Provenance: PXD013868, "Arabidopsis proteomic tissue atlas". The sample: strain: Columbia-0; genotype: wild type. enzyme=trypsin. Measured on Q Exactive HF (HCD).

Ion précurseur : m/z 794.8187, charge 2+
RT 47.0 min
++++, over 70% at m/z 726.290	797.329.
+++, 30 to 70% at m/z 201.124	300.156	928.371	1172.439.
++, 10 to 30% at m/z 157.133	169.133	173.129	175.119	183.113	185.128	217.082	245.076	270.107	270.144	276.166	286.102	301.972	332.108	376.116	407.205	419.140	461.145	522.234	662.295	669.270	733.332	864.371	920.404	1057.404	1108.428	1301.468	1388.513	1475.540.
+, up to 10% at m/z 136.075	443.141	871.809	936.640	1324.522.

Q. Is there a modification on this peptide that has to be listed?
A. Yes, the peptide is modified: oxidation on M10.

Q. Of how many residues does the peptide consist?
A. 14 residues long.

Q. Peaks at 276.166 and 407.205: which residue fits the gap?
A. Measured gap 131.039 versus residue mass 131.040: a match to methionine (M).

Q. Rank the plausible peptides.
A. {"ISSEDEMAGM(ox)DMTR": 0.98}

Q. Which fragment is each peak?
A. 175.119 = y1 | 276.166 = y2 | 407.205 = y3 | 522.234 = y4 | 669.270 = y5 | 726.290 = y6 | 797.329 = y7 | 928.371 = y8 | 1057.404 = y9 | 1172.439 = y10 | 1388.513 = y12 | 1475.540 = y13 | 201.124 = b2 | 662.295 = y6-CH4SO | 733.332 = y7-CH4SO | 864.371 = y8-CH4SO | 1324.522 = y12-CH4SO | 183.113 = b2-H2O | 270.144 = b3-H2O | 173.129 = a2 | 217.082 = internal SE | 245.076 = internal ED | 332.108 = internal SED | 376.116 = internal DEM | 419.140 = internal SSED

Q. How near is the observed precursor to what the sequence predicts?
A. Calculated m/z: 794.8180; error: +0.9 ppm.